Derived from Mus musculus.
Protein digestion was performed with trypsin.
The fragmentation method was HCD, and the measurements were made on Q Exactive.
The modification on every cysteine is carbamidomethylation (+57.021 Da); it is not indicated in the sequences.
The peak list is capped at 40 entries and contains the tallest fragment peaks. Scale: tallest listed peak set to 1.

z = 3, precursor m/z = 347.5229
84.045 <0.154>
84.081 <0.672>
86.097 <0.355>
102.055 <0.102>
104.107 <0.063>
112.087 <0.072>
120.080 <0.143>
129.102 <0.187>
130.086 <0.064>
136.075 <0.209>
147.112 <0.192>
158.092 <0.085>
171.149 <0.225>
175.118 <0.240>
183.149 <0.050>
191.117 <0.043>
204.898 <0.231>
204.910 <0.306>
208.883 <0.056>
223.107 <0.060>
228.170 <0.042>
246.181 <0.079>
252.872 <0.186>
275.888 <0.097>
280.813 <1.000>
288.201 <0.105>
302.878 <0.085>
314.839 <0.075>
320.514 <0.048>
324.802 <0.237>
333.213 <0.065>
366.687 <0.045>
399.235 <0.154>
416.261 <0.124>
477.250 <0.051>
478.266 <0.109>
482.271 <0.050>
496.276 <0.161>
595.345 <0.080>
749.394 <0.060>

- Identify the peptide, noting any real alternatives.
  KVSYM[Oxidation]QLR
Estimated probability: 0.99

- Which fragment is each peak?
  84.045: imm. Q-NH3, 84.081: imm. K-NH3, 86.097: imm. L/I, 112.087: imm. R-NH3, 136.075: imm. Y, 158.092: y1-NH3, 175.118: y1, 228.170: b2, 288.201: y2, 399.235: y3-NH3, 416.261: y3, 478.266: b4, 749.394: y6-CH4SO